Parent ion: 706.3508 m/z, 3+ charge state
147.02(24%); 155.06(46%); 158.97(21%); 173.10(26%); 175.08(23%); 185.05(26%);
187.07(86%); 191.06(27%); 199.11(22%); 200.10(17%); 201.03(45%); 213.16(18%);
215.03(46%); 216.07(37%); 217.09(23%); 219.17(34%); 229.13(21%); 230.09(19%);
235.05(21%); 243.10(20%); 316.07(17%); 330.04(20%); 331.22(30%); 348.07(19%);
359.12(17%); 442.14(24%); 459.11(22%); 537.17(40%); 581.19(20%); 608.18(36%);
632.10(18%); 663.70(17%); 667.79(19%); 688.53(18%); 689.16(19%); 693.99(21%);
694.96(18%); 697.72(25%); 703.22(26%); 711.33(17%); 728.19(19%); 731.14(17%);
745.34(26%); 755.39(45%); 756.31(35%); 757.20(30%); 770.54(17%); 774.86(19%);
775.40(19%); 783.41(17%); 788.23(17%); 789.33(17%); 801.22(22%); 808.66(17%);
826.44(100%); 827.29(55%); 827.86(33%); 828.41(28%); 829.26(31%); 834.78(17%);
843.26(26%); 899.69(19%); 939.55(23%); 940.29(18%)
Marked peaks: 175.08 [y1 +R], 537.17 [y4 +AQY], 608.18 [y5 +A], 755.39 [y6 +F], 826.44 [y7 +A], 939.55 [y8 +I], 173.10 [b2 +TA], 745.34 [b8], 155.06 [b2-H2O], 442.14 [b5-NH3], 459.11 [b5 or b10^2], 827.29 [y7 isotope]
Assignment: TAQTGSAQATNFIAFAAQYR, 90%
Modifications: none
Chemical formula: C93H141N27O30
Monoisotopic mass: 2116.0338 Da
Error: -1.5 ppm
Explained intensity: 27%
Protein: Mucin-4 (MUC4, Q99102)
Taxon: Homo sapiens
Neutral mass: 2116.031 Da
Order not shown by the fragments: T1-A2, Q3-Q8, A9-F12, A17-Y19

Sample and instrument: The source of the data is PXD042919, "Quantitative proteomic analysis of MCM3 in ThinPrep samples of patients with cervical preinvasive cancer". The sample was taken from Homo sapiens. Recorded for this sample: material: cervical cytology cells (ThinPrep liquid-based sample); method: Orbitrap Fusion Lumos, DDA. Proteolytic enzyme: trypsin. Low-resolution MS/MS; allow 0.5 m/z on fragment masses.